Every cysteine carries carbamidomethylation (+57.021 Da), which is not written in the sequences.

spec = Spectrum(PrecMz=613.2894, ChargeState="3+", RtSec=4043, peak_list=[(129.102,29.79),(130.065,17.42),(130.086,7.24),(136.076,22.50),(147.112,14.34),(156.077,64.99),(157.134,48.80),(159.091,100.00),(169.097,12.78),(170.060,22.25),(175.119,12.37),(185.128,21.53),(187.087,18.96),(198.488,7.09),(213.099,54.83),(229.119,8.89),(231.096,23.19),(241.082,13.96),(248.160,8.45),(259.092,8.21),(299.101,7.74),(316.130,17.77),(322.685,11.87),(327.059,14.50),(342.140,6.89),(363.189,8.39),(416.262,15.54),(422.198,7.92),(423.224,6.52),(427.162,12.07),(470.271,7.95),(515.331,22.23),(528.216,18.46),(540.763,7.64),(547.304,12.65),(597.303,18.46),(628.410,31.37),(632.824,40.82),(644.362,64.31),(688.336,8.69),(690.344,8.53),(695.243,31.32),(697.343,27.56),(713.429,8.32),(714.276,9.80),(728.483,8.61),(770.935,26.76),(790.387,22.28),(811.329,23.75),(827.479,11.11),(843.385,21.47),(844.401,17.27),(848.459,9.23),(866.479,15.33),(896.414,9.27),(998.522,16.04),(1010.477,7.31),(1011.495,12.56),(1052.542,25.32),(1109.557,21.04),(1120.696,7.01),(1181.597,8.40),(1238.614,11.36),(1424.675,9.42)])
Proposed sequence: EEWEAIRLPGEWEGH
Confidence in the match: confident
Not ruled out: none found
Modified residues: none; Elemental formula: C83H116N22O26; Backbone bonds with an ion: 12 of 14; Measured neutral mass: 1836.846 Da; Order not shown by the fragments: R7-L8
Fragment assignments: 156.077 y1 +H; 213.099 y2 +G; 342.140 y3 +E; 528.216 y4 +W; 714.276 y6 +GE; 811.329 y7 +P; 540.763 y9^2 +RL; 597.303 y10^2 +I; 632.824 y11^2 +A; 697.343 y12^2 +E; 790.387 y13^2 +W; 259.092 b2 +EE; 1181.597 b10; 688.336 y12-H2O^2; 241.082 b2-H2O; 427.162 b3-H2O; 896.414 b7-H2O; 1010.477 b8-NH3; 231.096 a2; 470.271 internal-EAIR; 159.091 imm. W

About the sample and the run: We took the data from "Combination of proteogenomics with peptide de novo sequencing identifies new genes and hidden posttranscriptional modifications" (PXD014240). The sample analysed here came from Sordaria macrospora. The sample: strain: R19027 (wild type); genotype: wild type; genome: PRJNA391581; material: mycelium; time: 7 days; medium: BMM liquid medium; method: trypsin digestion, pH 8. The digesting enzyme was trypsin.